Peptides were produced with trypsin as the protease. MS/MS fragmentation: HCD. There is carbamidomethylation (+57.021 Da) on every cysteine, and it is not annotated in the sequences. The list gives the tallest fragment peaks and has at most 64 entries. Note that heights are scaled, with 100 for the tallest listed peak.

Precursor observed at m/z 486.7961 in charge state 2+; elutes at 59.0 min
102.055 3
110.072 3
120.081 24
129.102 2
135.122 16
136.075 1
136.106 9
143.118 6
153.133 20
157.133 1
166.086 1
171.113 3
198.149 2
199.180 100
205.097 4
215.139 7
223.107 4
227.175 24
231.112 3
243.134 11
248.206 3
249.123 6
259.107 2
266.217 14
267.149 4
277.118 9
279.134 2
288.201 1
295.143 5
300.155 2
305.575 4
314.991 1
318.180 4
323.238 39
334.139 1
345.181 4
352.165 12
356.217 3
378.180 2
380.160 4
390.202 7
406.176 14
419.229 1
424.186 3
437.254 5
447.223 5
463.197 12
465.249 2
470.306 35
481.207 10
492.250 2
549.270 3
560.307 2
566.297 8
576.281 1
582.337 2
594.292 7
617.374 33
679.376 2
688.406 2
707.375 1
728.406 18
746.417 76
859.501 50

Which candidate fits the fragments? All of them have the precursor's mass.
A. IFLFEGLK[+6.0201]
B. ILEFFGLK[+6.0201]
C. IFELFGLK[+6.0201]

Answer: B

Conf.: 0.99
Marked peaks: 199.18 = a2, 746.42 = y6, 859.50 = y7, 323.24 = y3, 470.31 = y4, 617.37 = y5, 227.18 = b2, 120.08 = F immonium, 153.13 = y1, 728.41 = y6-H2O, 135.12 = y1-H2O, 266.22 = y2, 406.18 = int EFF-H2O, 352.17 = int FFG, 243.13 = int LE, 481.21 = int EFFG, 277.12 = int EF, 136.11 = y1-NH3, 215.14 = int LE-CO, 390.20 = int LEF, 249.12 = int EF-CO, 143.12 = int GL-CO, 295.14 = int FF, 318.18 = int FGL, 205.10 = int FG, 267.15 = int FF-CO, 102.06 = E immonium, 248.21 = y2-H2O, 424.19 = int EFF, 171.11 = int GL, 356.22 = b3, 465.25 = int FFGL, 259.11 = int EF-H2O, 679.38 = a6, 707.38 = b6